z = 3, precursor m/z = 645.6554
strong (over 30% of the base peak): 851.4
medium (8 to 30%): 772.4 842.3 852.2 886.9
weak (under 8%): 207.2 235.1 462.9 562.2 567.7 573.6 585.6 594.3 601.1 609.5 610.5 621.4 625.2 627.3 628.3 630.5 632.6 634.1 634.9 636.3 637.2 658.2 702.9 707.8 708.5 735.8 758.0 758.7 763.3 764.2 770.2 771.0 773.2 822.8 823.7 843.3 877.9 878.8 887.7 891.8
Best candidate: YAGTEVQFDDAEHVLLK, 99%
PTMs: none; Formula: C87H131N21O29; Monoisotopic mass: 1933.9422 Da; Precursor error: +1.1 ppm; Share of listed intensity explained: 58%; Backbone bonds with an ion: 4 of 16; Neutral mass: 1933.944 Da; Residues whose order the peaks leave open: G3-T4, V6-K17
Annotation:
  707.8 y12(2+)
  772.4 y13(2+)
  851.4 y15(2+)
  886.9 y16(2+)
  235.1 b2
  207.2 a2
  842.3 y15-18(2+) or y15-17(2+)

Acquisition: In terms of species, the sample is from Selaginella moellendorffii. Sample details: run type: fraction series; material: green tissue; extract: native protein extract, size exclusion chromatography; fraction: SEC fraction 26. Protease used: trypsin. For these measurements the instrument was Orbitrap Fusion Lumos. Low-resolution MS/MS; allow 0.5 m/z on fragment masses.